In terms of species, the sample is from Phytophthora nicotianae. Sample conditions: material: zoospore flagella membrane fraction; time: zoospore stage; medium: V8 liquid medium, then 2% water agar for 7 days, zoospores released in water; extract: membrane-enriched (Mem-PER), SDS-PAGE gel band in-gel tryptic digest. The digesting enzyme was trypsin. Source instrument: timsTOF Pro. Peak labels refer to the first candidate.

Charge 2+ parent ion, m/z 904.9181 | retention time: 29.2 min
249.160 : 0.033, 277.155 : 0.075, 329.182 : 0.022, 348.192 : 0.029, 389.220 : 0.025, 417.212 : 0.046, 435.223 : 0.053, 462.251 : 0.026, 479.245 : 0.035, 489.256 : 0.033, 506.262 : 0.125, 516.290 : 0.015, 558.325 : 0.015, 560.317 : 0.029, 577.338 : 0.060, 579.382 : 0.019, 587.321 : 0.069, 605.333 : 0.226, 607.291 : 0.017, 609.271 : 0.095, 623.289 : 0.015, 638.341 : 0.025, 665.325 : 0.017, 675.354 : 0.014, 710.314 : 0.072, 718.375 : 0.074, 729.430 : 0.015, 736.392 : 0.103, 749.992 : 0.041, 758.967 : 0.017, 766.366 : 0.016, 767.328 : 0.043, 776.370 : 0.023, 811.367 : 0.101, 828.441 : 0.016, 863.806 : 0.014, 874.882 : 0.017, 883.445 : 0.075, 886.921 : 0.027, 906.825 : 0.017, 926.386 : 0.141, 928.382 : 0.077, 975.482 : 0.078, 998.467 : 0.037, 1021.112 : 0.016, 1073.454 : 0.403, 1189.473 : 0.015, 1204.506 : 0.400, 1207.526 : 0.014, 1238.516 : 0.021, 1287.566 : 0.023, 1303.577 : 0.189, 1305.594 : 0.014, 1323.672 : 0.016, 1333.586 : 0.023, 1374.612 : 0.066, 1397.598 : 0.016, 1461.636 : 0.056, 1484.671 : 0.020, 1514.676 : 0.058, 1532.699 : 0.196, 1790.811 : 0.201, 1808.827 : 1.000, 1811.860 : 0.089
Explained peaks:
609.271	y5
710.314	y6 +T
811.367	y7 +T
926.386	y8 +D
1073.454	y9 +F
1204.506	y10 +M
1303.577	y11 +V
1374.612	y12 +A
1461.636	y13 +S
1532.699	y14 +A
277.155	b2 +YL
348.192	b3 +A
435.223	b4 +S
506.262	b5 +A
605.333	b6 +V
883.445	b8 +MF
998.467	b9 +D
1514.676	y14-H2O
417.212	b4-H2O
587.321	b6-H2O
1484.671	b14-H2O
249.160	a2
577.338	a6
1808.827	p
329.182	internal ASAV
Possible identities: {"YLASAVMFDTTTNSC(cam)K": 0.99}
Modifications: carbamidomethylation on C15
Theoretical neutral mass: 1807.8121 Da
Precursor mass error: +5.3 ppm
Intensity explained: 74%
Bond coverage: 10 of 15